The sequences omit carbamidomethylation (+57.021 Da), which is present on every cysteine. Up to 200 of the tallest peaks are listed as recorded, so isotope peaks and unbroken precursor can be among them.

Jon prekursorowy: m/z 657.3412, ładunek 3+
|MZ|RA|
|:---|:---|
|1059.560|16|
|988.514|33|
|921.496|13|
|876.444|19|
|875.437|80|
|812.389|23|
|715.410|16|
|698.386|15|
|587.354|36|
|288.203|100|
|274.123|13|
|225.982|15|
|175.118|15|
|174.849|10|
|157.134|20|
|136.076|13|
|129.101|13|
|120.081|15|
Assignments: 175.118: y1 | 288.203: y2 | 587.354: y5 | 715.410: y6 | 875.437: y7 | 988.514: y8 | 1059.560: y9 | 812.389: b7 | 698.386: y6-NH3 | 274.123: internal LC | 136.076: imm. Y | 876.444: y7 isotope
Matches:
* LM(+15.99)SSTYLVALCQAIDLR	fair
* IM(+15.99)SSTYLVALCQAIDLR	speculative

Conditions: The sample was obtained from Solanum lycopersicum. Sample conditions: strain: Micro-Tom; material: stamens from 10 mm floral buds. Proteins were digested with trypsin. Instrument: Q Exactive.